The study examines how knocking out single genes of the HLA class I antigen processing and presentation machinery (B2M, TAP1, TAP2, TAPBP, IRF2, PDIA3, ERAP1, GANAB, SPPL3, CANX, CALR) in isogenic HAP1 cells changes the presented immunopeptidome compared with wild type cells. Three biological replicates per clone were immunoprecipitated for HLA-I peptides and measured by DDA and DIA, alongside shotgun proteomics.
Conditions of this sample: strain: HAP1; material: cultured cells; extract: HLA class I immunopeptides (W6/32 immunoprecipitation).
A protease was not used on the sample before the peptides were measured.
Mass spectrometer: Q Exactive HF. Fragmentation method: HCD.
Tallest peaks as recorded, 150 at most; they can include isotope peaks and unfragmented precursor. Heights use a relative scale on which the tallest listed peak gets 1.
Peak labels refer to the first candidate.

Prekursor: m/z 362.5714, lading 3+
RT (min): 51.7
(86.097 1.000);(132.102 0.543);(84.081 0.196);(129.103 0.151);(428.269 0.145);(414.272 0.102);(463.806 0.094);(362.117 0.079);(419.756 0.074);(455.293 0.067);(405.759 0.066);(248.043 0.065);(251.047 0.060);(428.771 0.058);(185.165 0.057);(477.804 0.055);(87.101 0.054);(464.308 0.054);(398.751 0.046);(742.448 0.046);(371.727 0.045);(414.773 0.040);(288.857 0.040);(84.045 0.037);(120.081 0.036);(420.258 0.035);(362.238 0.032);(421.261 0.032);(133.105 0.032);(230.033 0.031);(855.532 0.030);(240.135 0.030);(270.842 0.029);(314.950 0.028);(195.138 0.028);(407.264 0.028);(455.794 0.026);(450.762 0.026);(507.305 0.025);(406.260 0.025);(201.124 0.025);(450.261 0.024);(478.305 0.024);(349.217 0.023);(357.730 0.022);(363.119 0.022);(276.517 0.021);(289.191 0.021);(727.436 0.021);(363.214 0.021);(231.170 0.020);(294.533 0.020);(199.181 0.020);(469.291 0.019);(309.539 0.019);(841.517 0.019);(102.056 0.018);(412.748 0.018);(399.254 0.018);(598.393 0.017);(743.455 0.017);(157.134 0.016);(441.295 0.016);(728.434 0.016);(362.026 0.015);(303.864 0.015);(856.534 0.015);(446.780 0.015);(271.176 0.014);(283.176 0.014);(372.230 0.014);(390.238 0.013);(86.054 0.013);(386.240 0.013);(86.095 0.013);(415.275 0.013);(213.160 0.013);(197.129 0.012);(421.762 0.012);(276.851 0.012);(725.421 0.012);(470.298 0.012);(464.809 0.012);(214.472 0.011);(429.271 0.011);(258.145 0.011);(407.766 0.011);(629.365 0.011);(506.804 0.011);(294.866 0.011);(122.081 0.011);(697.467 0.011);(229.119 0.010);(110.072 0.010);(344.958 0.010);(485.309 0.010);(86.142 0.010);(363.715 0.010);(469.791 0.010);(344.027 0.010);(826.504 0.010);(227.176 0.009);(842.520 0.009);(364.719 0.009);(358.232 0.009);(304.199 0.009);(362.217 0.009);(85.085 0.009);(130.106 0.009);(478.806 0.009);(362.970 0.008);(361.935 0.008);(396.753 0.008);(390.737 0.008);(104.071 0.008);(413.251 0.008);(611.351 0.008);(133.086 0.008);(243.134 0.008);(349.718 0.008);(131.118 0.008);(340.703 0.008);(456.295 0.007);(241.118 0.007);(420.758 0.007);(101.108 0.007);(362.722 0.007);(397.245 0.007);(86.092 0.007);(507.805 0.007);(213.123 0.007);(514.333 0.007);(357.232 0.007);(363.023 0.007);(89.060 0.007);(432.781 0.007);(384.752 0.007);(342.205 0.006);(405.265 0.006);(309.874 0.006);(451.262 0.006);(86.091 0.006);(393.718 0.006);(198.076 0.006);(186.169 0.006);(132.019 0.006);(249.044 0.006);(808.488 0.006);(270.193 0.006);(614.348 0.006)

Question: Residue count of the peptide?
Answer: The peptide is 9 residues long.

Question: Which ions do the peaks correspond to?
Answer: y1 at 132.102; y2 at 231.170; b2 at 258.145; b3 at 386.240; b4 at 514.333; b5 at 629.365; b6 at 742.448; b6²⁺ at 371.727; b7 at 855.532; b7²⁺ at 428.269; b8²⁺ at 477.804; y2-H2O at 213.160; b2-H2O at 240.135; b2-NH3 at 241.118; b5-H2O at 611.351; b6-NH3 at 725.421; b7-NH3²⁺ at 419.756; b8-NH3²⁺ at 469.291; a1 at 101.108; internal-IL-CO at 199.181; internal-DI-CO at 201.124; internal-IL at 227.176; internal-DI at 229.119; internal-DIL at 342.205; internal-KDIL at 470.298; internal-KKDI at 485.309; immonium E-H2O at 84.045; immonium K-NH3 at 84.081; immonium L/I at 86.097; immonium E at 102.056; immonium K-NH3 M+1 at 85.085; immonium L/I M+1 at 87.101; y1 M+1 at 133.105; b6²⁺ M+1 at 372.230; b7-NH3²⁺ M+1 at 420.258; b7-NH3²⁺ M+2 at 420.758; b7²⁺ M+1 at 428.771; b7²⁺ M+2 at 429.271; b8-NH3²⁺ M+1 at 469.791; b8²⁺ M+1 at 478.305; b8²⁺ M+2 at 478.806; b6 M+1 at 743.455; b7 M+1 at 856.534

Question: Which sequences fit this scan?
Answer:
  KEKKDILVL: near certain, 99%

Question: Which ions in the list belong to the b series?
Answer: b2, b3, b4, b5, b6, b7 and b8.

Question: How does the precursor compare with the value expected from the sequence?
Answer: m/z (calc) = 362.5691; error = +6.2 ppm.